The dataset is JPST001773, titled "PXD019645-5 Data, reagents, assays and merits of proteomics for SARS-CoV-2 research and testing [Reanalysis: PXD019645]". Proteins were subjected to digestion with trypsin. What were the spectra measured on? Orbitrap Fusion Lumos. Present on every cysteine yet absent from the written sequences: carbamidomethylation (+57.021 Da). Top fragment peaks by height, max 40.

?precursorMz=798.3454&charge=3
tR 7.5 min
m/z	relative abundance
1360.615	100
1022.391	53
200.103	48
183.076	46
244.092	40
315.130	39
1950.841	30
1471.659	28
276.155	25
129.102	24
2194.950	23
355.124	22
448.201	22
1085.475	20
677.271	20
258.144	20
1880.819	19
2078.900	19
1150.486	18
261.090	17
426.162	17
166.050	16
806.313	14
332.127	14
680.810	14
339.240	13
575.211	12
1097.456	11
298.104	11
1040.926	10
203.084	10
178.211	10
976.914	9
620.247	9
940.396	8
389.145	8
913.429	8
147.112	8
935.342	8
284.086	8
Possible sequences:
  AQDGAAMEMQPLKSEEGGDGDEK	confident, 99%
Chemical formula: C95H153N27O41S2; Theoretical neutral mass: 2392.0159 Da; Mass error: -0.6 ppm; Cleavages seen: 14 of 22; Measured neutral mass: 2392.014 Da
What each peak is: y1-H2O = 129.102 | y1 = 147.112 | b2-NH3 = 183.076 | b2 = 200.103 | internal-AM = 203.084 | internal-QD = 244.092 | y2-H2O = 258.144 | internal-ME = 261.090 | y2 = 276.155 | b3-NH3 = 298.104 | b3 = 315.130 | internal-AME = 332.127 | internal-PLK = 339.240 | b4-NH3 = 355.124 | internal-EMQ = 389.145 | b5-NH3 = 426.162 | y4 = 448.201 | y6 = 620.247 | y7 = 677.271 | y13^2+ = 680.810 | y8 = 806.313 | y9 = 935.342 | y17^2+ = 940.396 | y10 = 1022.391 | y21^2+ = 1097.456 | y11 = 1150.486 | y13 = 1360.615 | y14-NH3 = 1471.659 | y18 = 1950.841 | y20 = 2078.900